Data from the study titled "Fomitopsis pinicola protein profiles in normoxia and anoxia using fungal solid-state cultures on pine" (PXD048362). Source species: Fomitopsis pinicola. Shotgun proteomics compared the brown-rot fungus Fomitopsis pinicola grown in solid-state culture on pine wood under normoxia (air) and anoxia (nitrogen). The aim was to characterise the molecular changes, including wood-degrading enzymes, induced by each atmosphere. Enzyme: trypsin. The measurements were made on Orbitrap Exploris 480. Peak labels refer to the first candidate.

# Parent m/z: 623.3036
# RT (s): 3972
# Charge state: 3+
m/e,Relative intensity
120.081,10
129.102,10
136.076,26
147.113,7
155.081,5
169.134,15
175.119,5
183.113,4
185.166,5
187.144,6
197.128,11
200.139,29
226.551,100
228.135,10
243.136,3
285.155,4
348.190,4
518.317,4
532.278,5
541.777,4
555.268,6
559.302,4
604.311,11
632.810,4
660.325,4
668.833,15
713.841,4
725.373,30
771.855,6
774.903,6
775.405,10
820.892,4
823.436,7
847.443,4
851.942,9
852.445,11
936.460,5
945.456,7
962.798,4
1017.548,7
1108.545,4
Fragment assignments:
| m/z | ion |
|---|---|
| 147.113 | y1 +K |
| 532.278 | y4 +EQQ |
| 945.456 | y8 |
| 713.841 | y12 2+ |
| 820.892 | y14 2+ +VD |
| 228.135 | b2 +NL |
| 129.102 | y1-H2O |
| 200.139 | a2 |
Best hit: NLVDC(+57.02)IAHGLQDEQQK (0.90)
Modified residues: carbamidomethylation on C5
Elemental formula: C77H126N24O28S
Monoisotopic mass: 1866.8894 Da
Backbone bonds with an ion: 5 of 15
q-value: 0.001